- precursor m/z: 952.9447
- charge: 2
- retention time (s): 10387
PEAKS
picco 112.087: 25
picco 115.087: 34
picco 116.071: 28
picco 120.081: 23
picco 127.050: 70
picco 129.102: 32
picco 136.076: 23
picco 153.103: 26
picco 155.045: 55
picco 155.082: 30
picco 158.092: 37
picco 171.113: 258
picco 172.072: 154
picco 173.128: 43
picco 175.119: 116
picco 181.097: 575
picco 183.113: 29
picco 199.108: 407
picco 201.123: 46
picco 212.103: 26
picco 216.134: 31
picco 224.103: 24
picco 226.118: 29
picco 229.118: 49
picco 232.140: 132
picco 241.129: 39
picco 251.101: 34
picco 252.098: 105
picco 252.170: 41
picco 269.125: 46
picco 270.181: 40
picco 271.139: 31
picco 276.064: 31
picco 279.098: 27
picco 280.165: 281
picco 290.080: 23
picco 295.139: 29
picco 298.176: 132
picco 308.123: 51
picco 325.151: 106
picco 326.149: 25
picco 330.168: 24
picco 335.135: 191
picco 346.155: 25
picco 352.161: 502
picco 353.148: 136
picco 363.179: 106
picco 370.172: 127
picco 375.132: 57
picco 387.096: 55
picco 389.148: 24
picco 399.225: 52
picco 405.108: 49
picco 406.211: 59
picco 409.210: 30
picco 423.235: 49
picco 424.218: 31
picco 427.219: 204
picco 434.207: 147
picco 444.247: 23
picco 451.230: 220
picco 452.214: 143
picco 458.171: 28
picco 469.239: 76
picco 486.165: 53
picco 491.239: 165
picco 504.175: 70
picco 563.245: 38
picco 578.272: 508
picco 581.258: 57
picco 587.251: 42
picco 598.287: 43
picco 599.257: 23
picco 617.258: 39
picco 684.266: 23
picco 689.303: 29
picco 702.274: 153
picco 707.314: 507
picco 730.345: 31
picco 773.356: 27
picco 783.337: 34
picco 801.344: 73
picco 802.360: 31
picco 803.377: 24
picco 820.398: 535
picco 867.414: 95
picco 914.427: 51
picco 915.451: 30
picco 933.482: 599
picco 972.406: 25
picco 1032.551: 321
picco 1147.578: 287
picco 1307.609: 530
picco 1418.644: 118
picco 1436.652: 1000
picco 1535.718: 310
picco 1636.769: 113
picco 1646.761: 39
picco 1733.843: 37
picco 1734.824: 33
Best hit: GNPTVEC[Carbamidomethyl]DVLLESGAMGR
Confidence: 0.99
Modifications: carbamidomethylation on C7 | Chemical formula: C77H129N23O29S2 | Monoisotopic mass: 1903.8768 Da | Mass error: -1.0 ppm | Explained intensity: 84% | From protein: Enolase (eno, Q7WD75) | Residues: 17-34
What each peak is: R-NH3 immonium at 112.09, b2-NH3 at 155.05, y1-NH3 at 158.09, int. PT-CO at 171.11, b2 at 172.07, int. TV-CO at 173.13, y1 at 175.12, int. PT-H2O at 181.10, int. TV-H2O at 183.11, int. PT at 199.11, int. TV at 201.12, int. NP at 212.10, int. VE at 229.12, y2 at 232.14, a3 at 241.13, b3-NH3 at 252.10, b3 at 269.13, int. C[Carbamidomethyl]D at 276.06, int. PTV-H2O at 280.17, int. EC[Carbamidomethyl] at 290.08, int. PTV at 298.18, int. TVE at 330.17, y3-NH3 at 346.16, b4-H2O at 352.16, b4-NH3 at 353.15, y3 at 363.18, b4 at 370.17, int. C[Carbamidomethyl]DV at 375.13, int. EC[Carbamidomethyl]D-H2O at 387.10, int. VEC[Carbamidomethyl] at 389.15, int. EC[Carbamidomethyl]D at 405.11, int. PTVE at 427.22, b5-H2O at 451.23, b5-NH3 at 452.21, b5 at 469.24, y5 at 491.24, int. VEC[Carbamidomethyl]D at 504.18, y6 at 578.27, b6-NH3 at 581.26, int. PTVEC[Carbamidomethyl] at 587.25, b6 at 598.29, y7-H2O at 689.30, int. PTVEC[Carbamidomethyl]D at 702.27, y7 at 707.31, y8-NH3 at 803.38, y8 at 820.40, y16++ at 867.41, y9 at 933.48, b9 at 972.41, y10 at 1032.55, y11 at 1147.58, y12 at 1307.61, y13-H2O at 1418.64, y13 at 1436.65, y14 at 1535.72, y15 at 1636.77

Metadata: In terms of species, the sample is from Bordetella bronchiseptica. Recorded for this sample: material: cells; medium: Stainer-Scholte medium. Digested with trypsin. The instrument was Q Exactive.